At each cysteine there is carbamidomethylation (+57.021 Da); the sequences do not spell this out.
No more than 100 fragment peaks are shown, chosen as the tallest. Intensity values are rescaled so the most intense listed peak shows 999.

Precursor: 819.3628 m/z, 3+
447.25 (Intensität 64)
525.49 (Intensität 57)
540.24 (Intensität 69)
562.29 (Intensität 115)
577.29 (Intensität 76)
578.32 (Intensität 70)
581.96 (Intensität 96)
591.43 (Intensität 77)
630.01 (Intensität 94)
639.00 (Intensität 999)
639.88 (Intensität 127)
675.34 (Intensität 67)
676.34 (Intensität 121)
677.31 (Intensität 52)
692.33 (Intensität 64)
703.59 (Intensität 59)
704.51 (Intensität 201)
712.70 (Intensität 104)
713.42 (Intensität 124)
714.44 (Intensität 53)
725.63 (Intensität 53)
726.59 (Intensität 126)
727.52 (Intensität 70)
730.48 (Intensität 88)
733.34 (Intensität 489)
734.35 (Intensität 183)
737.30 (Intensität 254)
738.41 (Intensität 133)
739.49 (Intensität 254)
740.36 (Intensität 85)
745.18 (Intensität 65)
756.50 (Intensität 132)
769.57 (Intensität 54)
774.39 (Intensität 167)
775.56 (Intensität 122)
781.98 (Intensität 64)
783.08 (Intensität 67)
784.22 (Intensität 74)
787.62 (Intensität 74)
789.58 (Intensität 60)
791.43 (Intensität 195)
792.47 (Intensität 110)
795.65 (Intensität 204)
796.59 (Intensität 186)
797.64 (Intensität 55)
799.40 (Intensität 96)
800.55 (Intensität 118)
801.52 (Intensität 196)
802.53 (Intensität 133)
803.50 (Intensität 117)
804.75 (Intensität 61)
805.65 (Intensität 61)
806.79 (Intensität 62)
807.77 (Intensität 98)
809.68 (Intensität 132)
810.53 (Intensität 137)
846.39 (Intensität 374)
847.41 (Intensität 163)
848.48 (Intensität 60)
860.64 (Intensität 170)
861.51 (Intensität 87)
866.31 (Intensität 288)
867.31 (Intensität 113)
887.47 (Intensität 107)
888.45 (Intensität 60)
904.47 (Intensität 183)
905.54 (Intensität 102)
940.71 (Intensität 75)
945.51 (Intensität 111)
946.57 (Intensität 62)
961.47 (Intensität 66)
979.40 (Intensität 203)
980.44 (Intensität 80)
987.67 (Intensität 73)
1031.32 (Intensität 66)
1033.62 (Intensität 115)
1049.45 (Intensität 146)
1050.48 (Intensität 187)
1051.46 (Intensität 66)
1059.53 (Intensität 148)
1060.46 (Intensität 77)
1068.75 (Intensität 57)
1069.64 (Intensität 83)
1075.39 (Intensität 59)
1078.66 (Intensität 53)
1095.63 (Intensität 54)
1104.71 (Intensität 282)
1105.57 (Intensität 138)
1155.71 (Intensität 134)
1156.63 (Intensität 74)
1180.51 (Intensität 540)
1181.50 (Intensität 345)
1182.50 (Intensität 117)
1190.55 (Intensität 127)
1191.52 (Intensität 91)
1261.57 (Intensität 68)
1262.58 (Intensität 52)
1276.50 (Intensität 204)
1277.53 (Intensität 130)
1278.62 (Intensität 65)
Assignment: TFAYTNHTLMPEALECWDEK 99%
Formula: C109H158N26O35S2
Theoretical neutral mass: 2455.0824 Da
Precursor error: -6.5 ppm
Explained intensity: 38%
Cleavages seen: 10 of 19
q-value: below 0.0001
Neutral mass: 2455.067 Da
Order not fixed by the main ion series: T1-F2, A3-L9, P11-E12, D18-E19
Identified fragments:
  577.29 y4
  639.00 y10^2
  704.51 y11^2
  730.48 b13-H2O^2
  737.30 y5
  738.41 y5+i
  739.49 b13^2
  860.64 b15^2
  866.31 y6
  867.31 y6+i
  961.47 y7-H2O
  979.40 y7
  980.44 y7+i
  1033.62 b17^2
  1049.45 b9
  1050.48 y8
  1051.46 y8+i
  1104.71 y18^2
  1155.71 b19^2
  1180.51 b10
  1181.50 b10+i
  1276.50 y10

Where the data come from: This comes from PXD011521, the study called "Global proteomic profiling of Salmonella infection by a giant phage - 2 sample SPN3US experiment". Digestion of the proteins employed trypsin. Spectrometer: LTQ Orbitrap Velos. Fragment tolerance: 0.5 m/z.